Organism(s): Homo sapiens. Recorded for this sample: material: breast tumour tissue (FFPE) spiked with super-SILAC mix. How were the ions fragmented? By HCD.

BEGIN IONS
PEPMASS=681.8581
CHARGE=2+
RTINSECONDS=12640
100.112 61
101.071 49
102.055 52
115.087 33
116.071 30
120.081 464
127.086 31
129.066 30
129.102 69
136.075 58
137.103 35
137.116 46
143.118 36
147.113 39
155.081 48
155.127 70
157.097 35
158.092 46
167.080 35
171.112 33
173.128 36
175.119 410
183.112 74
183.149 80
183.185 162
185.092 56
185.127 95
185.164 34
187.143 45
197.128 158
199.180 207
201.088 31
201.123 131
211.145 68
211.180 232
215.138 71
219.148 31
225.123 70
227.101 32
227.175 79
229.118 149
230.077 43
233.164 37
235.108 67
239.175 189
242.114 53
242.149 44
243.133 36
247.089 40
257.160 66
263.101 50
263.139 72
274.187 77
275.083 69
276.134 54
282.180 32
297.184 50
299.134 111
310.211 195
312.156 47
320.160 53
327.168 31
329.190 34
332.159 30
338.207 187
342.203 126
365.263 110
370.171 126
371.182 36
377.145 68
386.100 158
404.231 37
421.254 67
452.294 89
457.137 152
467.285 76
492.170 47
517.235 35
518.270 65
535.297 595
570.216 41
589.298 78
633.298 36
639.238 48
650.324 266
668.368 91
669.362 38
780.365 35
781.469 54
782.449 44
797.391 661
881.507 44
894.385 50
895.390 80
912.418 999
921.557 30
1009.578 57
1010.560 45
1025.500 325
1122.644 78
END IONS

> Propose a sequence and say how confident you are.
(pyro)-QLIIDFDNFVR (high)

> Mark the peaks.
  912.418 y7
  797.391 y6
  535.297 y4
  120.081 imm F
  175.119 y1
  1025.500 y8
  650.324 y5
  199.180 int. LI-28
  310.211 a3
  338.207 b3
  197.128 a2
  229.118 int. ID
  201.123 int. ID-28
  342.203 int. IID
  895.390 y7-17
  227.175 int. LI
  274.187 y2
  225.123 b2
  377.145 int. FDN
  235.108 int. DF-28
  421.254 y3
  257.160 y2-17
  518.270 y4-17
  263.101 int. DF
  101.071 imm Q
  492.170 int. DFDN
  158.092 y1-17
  230.077 int. DN
  404.231 y3-17
  633.298 y5-17
  780.365 y6-17

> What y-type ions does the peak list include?
y1, y2, y3, y4, y5, y6, y7 and y8.

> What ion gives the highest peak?
The ion y7 accounts for m/z 912.418: the last 7 residues (DFDNFVR), charge 1+.

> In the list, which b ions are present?
b2 and b3.